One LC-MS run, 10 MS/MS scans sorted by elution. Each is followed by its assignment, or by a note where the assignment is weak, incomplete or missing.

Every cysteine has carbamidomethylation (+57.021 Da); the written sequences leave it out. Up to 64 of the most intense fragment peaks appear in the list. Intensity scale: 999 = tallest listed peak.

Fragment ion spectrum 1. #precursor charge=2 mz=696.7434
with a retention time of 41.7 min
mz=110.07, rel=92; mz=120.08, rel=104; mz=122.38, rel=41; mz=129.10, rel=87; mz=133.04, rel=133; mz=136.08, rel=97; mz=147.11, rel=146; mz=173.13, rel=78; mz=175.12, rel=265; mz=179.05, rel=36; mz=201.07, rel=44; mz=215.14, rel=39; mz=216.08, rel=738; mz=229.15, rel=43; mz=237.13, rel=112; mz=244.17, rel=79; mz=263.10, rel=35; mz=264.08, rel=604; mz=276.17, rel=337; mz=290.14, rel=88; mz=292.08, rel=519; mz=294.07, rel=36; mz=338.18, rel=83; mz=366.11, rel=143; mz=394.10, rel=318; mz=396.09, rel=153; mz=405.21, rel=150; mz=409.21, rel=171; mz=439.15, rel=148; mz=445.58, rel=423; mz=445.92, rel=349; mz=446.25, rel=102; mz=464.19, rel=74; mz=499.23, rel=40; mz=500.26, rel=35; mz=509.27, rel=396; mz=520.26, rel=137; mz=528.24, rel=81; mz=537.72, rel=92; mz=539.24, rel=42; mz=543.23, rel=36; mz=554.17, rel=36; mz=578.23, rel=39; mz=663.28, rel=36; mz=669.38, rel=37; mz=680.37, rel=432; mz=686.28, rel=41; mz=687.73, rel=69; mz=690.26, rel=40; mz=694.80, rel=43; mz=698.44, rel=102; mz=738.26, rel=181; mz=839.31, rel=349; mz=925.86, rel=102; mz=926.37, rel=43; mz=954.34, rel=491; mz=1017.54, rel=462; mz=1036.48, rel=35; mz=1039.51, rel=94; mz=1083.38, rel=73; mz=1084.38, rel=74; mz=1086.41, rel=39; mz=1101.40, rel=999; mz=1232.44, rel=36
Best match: CMFDTCNCER
Est. probability: 0.99
Elemental formula: C52H81N17O20S4
Precursor mass error: -0.3 ppm
Matched intensity: 39%
Neutral mass: 1391.472 Da
Peak annotations: 175.12 y1 | 464.19 y3 | 578.23 y4 | 738.26 y5 | 839.31 y6 | 954.34 y7 | 1101.40 y8 | 1232.44 y9 | 292.08 b2 | 439.15 b3 | 554.17 b4 | 1084.38 y8-NH3 | 133.04 a1 | 264.08 a2 | 687.73 p-H2O(2+) | 120.08 imm(F)

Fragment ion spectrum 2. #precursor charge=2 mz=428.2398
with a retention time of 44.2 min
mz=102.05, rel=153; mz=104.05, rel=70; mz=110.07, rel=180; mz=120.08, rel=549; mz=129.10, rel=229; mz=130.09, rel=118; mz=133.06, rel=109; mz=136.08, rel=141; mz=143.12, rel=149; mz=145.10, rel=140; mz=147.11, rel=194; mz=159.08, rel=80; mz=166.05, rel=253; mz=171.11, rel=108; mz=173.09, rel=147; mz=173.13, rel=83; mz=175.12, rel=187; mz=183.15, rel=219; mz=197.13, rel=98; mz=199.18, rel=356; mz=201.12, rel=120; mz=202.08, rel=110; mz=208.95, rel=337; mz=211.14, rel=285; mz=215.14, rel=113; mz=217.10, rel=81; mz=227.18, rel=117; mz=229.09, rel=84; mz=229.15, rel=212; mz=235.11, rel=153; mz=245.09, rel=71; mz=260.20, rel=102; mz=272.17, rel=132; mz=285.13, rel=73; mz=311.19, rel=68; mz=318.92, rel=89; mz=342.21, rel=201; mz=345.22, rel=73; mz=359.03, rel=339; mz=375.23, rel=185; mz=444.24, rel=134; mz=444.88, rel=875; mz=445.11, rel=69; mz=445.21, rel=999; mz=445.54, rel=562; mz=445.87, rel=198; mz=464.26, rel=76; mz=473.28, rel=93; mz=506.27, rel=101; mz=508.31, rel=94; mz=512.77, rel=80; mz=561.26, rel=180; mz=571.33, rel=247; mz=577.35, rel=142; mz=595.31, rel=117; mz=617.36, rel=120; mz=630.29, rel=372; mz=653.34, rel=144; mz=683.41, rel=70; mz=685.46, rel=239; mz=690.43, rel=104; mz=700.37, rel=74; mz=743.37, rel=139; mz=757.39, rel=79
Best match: AVVHGILM[Oxidation]
Est. probability: 0.40
Neutral mass: 854.465 Da
Peak annotations: 166.05 y1 | 171.11 b2 | 464.26 b5 | 577.35 b6 | 690.43 b7 | 102.05 y1-CH4SO | 215.14 y2-CH4SO | 143.12 a2 | 104.05 imm(M) | 110.07 imm(H)

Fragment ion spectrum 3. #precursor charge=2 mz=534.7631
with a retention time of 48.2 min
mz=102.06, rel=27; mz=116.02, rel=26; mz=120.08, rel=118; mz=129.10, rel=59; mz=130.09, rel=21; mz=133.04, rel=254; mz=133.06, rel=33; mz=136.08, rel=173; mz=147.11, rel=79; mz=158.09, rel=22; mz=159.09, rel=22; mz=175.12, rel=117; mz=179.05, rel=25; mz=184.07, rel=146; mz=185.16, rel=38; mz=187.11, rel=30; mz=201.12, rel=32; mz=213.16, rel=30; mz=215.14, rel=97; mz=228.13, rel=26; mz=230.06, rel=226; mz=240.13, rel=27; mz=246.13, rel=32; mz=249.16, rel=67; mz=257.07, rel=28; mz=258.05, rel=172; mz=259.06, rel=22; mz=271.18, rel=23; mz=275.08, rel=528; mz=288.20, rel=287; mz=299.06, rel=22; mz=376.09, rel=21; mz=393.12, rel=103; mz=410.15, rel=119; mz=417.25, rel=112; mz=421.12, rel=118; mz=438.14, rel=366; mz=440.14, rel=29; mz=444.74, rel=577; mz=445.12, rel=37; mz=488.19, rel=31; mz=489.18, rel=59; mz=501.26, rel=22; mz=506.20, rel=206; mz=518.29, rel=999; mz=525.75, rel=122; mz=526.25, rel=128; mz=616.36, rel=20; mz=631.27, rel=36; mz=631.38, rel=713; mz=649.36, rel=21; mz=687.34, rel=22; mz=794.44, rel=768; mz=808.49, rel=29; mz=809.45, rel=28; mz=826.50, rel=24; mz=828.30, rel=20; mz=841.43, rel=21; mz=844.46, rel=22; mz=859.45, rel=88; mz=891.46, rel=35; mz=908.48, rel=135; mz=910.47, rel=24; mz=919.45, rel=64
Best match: CNYITELR
Est. probability: 0.99
Elemental formula: C45H73N13O15S
Precursor mass error: +4.4 ppm
Matched intensity: 68%
Species: Homo sapiens
Neutral mass: 1067.512 Da
Peak annotations: 175.12 y1 | 288.20 y2 | 417.25 y3 | 518.29 y4 | 631.38 y5 | 794.44 y6 | 908.48 y7 | 275.08 b2 | 438.14 b3 | 158.09 y1-NH3 | 271.18 y2-NH3 | 501.26 y4-NH3 | 891.46 y7-NH3 | 257.07 b2-H2O | 258.05 b2-NH3 | 421.12 b3-NH3 | 133.04 a1 | 410.15 a3 | 525.75 p-H2O(2+) | 526.25 p-NH3(2+) | 215.14 IT internal | 102.06 imm(E) | 136.08 imm(Y)

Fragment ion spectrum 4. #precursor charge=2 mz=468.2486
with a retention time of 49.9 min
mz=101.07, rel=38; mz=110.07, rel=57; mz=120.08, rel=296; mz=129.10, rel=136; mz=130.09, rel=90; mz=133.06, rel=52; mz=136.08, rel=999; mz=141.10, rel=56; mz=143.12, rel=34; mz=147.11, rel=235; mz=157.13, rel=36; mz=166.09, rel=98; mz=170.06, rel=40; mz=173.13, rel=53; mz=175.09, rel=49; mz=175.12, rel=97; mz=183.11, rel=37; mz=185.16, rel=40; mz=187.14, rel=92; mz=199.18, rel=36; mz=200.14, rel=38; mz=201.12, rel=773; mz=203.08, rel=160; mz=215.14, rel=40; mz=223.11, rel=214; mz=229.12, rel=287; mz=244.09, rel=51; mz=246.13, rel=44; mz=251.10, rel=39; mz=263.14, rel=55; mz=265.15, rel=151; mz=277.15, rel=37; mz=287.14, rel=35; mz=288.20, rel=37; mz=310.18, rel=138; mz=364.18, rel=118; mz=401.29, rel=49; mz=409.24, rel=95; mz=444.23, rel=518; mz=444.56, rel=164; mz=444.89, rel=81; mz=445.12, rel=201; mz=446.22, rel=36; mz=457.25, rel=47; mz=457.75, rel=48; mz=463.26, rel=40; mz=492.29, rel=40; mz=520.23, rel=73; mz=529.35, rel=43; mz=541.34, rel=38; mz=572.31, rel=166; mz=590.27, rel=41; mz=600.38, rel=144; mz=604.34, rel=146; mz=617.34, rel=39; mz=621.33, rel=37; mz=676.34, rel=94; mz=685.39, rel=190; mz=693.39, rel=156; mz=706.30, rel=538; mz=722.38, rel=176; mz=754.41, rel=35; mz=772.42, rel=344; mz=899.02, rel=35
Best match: YSIYVYK
Est. probability: 0.99
Elemental formula: C47H66N8O12
Precursor mass error: +2.8 ppm
Matched intensity: 34%
Neutral mass: 934.483 Da
Peak annotations: 147.11 y1 | 310.18 y2 | 409.24 y3 | 572.31 y4 | 685.39 y5 | 772.42 y6 | 251.10 b2 | 364.18 b3 | 129.10 y1-H2O | 130.09 y1-NH3 | 754.41 y6-H2O | 223.11 a2 | 463.26 SIYV internal | 136.08 imm(Y)

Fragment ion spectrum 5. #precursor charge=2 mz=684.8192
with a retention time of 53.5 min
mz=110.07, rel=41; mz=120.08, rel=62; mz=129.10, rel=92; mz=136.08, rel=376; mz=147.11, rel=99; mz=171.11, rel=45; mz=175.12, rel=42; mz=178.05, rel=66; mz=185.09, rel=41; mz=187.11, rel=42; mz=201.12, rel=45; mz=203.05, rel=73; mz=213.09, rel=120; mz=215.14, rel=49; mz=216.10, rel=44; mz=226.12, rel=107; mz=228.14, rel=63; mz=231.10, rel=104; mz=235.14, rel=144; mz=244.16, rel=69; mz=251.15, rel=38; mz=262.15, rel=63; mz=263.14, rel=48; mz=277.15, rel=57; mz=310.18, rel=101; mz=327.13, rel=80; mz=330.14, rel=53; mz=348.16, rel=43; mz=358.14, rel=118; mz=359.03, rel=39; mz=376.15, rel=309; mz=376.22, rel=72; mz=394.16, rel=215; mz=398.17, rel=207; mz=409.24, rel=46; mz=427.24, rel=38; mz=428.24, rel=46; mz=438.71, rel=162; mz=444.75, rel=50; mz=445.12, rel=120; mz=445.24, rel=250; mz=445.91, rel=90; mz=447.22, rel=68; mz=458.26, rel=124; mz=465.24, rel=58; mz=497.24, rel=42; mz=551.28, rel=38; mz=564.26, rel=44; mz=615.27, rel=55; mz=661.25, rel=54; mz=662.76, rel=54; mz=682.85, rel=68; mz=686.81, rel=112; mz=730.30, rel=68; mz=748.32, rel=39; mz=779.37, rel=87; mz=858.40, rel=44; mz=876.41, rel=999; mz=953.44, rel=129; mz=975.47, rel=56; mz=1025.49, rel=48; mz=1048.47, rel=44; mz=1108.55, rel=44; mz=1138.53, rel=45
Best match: ETYVPPAFSDDK
Est. probability: 0.85
Elemental formula: C62H89N13O22
Precursor mass error: -0.5 ppm
Matched intensity: 47%
Species: Homo sapiens
Neutral mass: 1367.624 Da
Peak annotations: 147.11 y1 | 779.37 y7 | 876.41 y8 | 438.71 y8(2+) | 975.47 y9 | 1138.53 y10 | 231.10 b2 | 394.16 b3 | 129.10 y1-H2O | 858.40 y8-H2O | 213.09 b2-H2O | 376.15 b3-H2O | 235.14 YV-CO internal | 263.14 YV internal | 120.08 imm(F) | 136.08 imm(Y)

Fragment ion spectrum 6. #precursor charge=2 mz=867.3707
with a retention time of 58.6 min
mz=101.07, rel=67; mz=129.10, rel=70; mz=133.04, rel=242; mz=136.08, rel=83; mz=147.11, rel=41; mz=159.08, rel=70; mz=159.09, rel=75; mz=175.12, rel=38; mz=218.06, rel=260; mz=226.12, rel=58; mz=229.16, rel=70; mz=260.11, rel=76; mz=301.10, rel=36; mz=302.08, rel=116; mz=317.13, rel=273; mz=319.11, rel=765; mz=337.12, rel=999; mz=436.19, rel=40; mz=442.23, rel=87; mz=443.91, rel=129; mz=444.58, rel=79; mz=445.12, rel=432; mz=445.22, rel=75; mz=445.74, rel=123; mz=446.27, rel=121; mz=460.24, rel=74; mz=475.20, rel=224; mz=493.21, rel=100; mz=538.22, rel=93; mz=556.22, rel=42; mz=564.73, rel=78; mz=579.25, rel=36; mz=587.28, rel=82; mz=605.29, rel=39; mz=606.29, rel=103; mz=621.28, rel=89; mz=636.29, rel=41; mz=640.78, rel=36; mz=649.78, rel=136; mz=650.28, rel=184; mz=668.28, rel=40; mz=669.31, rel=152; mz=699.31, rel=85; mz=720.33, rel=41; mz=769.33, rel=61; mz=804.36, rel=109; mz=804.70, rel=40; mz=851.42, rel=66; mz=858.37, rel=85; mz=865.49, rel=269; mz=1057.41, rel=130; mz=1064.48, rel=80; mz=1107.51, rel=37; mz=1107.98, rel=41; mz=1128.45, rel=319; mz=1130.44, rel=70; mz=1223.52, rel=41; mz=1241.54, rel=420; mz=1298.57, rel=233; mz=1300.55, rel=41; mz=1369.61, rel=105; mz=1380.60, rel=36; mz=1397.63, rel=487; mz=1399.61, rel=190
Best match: GWDAHTTCQALGVCGT
Est. probability: 0.90
Elemental formula: C71H108N22O25S2
Precursor mass error: -1.7 ppm
Matched intensity: 65%
Species: Homo sapiens
Neutral mass: 1732.727 Da
Peak annotations: 337.12 y3 | 436.19 y4 | 493.21 y5 | 606.29 y6 | 668.28 b6 | 769.33 b7 | 1057.41 b9 | 1128.45 b10 | 564.73 b10(2+) | 1241.54 b11 | 621.28 b11(2+) | 1298.57 b12 | 649.78 b12(2+) | 1397.63 b13 | 699.31 b13(2+) | 159.08 y2-H2O | 319.11 y3-H2O | 475.20 y5-H2O | 556.22 b10-NH3(2+) | 1223.52 b11-H2O | 640.78 b12-H2O(2+) | 1380.60 b13-NH3 | 858.37 p-H2O(2+) | 218.06 CG internal | 260.11 VC internal | 317.13 GVC internal | 101.07 imm(Q) | 133.04 imm(C(cam)) | 159.09 imm(W) | 650.28 b12(2+) M+1

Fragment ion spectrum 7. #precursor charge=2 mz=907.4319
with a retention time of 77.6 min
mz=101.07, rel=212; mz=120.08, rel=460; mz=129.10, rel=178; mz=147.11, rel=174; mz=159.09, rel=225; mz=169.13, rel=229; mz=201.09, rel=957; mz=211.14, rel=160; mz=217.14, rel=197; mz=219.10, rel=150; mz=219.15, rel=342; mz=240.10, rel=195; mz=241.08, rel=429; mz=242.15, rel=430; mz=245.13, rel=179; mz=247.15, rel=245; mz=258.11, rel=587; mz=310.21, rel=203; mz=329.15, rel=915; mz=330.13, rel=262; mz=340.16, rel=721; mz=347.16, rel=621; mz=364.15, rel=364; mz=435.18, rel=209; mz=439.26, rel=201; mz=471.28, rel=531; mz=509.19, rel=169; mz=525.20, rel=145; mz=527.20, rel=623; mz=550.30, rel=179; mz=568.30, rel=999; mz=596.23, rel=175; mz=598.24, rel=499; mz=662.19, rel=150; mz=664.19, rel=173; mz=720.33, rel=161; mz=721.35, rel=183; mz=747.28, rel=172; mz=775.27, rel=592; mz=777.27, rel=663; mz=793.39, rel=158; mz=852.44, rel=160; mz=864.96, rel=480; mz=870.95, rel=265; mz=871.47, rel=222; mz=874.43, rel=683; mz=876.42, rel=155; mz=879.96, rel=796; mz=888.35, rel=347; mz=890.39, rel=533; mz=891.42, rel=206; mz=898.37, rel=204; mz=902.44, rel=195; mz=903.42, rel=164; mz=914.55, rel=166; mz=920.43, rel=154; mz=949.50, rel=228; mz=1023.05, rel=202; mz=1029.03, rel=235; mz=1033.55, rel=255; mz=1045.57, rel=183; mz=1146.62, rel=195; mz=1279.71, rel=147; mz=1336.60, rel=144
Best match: VFSSNGQSITFDAIQEA
Est. probability: 0.90
Elemental formula: C79H120N20O29
Precursor mass error: -2.1 ppm
Matched intensity: 28%
Neutral mass: 1812.849 Da
Peak annotations: 219.10 y2 | 347.16 y3 | 247.15 b2 | 720.33 b7 | 920.43 b9 | 201.09 y2-H2O | 329.15 y3-H2O | 330.13 y3-NH3 | 876.42 y8-H2O | 902.44 b9-H2O | 903.42 b9-NH3 | 1336.60 b13-H2O | 219.15 a2 | 364.15 TFD internal | 435.18 TFDA internal | 101.07 imm(Q) | 120.08 imm(F)

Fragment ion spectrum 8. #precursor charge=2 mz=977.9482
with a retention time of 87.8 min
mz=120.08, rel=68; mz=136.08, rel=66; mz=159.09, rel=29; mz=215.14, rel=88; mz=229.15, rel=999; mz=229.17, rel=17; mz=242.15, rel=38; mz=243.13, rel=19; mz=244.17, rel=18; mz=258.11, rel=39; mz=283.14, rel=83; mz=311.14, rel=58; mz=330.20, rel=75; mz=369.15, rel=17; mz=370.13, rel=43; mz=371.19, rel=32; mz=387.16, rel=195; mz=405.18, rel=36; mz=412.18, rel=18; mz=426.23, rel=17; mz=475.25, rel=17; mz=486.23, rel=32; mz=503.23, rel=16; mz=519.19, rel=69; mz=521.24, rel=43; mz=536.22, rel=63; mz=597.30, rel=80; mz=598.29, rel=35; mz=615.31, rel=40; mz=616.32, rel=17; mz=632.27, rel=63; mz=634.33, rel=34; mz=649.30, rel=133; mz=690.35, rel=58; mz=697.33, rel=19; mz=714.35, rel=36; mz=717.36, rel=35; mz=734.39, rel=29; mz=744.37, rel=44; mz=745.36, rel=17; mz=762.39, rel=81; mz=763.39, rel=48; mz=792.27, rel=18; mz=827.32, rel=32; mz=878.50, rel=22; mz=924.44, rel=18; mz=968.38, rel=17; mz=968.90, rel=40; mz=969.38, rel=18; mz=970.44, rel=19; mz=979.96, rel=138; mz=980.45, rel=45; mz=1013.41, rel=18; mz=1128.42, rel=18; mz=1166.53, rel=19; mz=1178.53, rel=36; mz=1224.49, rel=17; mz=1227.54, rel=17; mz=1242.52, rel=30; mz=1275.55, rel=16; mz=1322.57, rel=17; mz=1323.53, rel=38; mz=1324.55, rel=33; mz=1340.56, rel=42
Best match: FYTEDGNWDLVGNNTPI
Est. probability: 0.99
Elemental formula: C88H123N21O30
Precursor mass error: +3.8 ppm
Matched intensity: 54%
Neutral mass: 1953.882 Da
Peak annotations: 229.15 y2 | 330.20 y3 | 615.31 y6 | 311.14 b2 | 412.18 b3 | 827.32 b7 | 1013.41 b8 | 1128.42 b9 | 1340.56 b11 | 426.23 y4-H2O | 597.30 y6-H2O | 598.29 y6-NH3 | 1224.49 b10-NH3 | 1322.57 b11-H2O | 1323.53 b11-NH3 | 283.14 a2 | 387.16 GNNT internal | 120.08 imm(F) | 136.08 imm(Y) | 159.09 imm(W)

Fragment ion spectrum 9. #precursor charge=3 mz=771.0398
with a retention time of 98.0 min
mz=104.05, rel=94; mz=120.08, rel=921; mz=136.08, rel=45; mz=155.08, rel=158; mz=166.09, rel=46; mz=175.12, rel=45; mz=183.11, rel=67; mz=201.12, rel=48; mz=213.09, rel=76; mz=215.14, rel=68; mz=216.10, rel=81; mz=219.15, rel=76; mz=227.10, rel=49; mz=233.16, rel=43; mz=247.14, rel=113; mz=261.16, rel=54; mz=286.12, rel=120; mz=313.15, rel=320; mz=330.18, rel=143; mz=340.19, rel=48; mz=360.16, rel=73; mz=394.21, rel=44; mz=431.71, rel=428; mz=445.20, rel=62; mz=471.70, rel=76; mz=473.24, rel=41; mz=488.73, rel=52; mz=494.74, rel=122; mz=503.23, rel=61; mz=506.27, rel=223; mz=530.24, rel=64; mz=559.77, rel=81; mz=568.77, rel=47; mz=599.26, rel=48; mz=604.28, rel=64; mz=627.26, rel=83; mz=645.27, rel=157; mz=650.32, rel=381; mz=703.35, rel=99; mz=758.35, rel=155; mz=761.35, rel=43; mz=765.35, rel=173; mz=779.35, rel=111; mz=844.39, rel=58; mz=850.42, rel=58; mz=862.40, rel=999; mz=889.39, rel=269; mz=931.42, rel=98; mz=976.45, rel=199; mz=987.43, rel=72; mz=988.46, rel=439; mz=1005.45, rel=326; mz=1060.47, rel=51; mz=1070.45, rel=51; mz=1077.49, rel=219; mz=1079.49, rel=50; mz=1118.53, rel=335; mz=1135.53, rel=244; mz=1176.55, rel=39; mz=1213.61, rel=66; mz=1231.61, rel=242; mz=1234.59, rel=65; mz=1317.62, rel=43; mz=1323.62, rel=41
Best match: PGMPFDLMVFVTNPDGSPAYR
Est. probability: 0.99
Elemental formula: C105H155N25O30S2
Precursor mass error: +7.0 ppm
Matched intensity: 70%
Species: Homo sapiens
Neutral mass: 2310.098 Da
Peak annotations: 175.12 y1 | 506.27 y4 | 650.32 y6 | 765.35 y7 | 862.40 y8 | 431.71 y8(2+) | 976.45 y9 | 488.73 y9(2+) | 1077.49 y10 | 1176.55 y11 | 1323.62 y12 | 155.08 b2 | 286.12 b3 | 530.24 b5 | 645.27 b6 | 758.35 b7 | 889.39 b8 | 988.46 b9 | 1135.53 b10 | 1234.59 b11 | 844.39 y8-H2O | 1060.47 y10-NH3 | 703.35 y13-NH3(2+) | 627.26 b6-H2O | 1317.62 b12-H2O | 183.11 VT-H2O internal | 201.12 VT internal | 213.09 PD internal | 216.10 TN internal | 219.15 VF-CO internal | 247.14 VF internal | 360.16 PFD internal | 473.24 PFDL internal | 604.28 PFDLM internal | 104.05 imm(M) | 120.08 imm(F) | 136.08 imm(Y)

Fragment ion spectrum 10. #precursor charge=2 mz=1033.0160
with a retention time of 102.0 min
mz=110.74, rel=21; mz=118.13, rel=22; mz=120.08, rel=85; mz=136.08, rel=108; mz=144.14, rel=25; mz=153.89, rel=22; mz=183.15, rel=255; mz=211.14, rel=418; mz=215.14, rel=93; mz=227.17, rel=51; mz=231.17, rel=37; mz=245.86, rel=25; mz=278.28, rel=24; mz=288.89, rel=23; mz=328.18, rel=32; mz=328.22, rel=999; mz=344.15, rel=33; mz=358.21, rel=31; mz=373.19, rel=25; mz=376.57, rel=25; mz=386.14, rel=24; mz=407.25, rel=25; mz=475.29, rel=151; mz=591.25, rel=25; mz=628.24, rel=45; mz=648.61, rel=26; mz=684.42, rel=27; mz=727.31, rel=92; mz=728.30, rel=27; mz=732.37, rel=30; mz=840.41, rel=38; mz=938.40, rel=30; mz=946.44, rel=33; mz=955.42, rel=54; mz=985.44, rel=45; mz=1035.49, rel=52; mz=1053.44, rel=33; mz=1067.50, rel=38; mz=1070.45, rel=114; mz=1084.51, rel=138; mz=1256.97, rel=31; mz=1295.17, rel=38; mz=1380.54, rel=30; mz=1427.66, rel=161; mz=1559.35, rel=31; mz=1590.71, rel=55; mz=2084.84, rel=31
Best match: LLMPQCNQVLDDYFPLV
Est. probability: 0.90
Elemental formula: C94H145N21O27S2
Precursor mass error: +5.5 ppm
Matched intensity: 73%
Species: Homo sapiens
Neutral mass: 2064.017 Da
Peak annotations: 231.17 y2 | 328.22 y3 | 475.29 y4 | 227.17 b2 | 358.21 b3 | 985.44 b8 | 1084.51 b9 | 1427.66 b12 | 1590.71 b13 | 1067.50 b9-NH3 | 183.15 PL-CO internal | 211.14 PL internal | 328.18 VLD internal | 386.14 PQC internal | 628.24 PQCNQ internal | 727.31 PQCNQV internal | 120.08 imm(F) | 136.08 imm(Y)

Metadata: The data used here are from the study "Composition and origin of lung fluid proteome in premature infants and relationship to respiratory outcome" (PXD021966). Source species: Homo sapiens. Conditions of this sample: material: tracheal aspirate; clinical group: intubated premature infant with lung injury. The proteins had been digested by trypsin. Mass spectrometer: Q Exactive. Fragmentation method: HCD.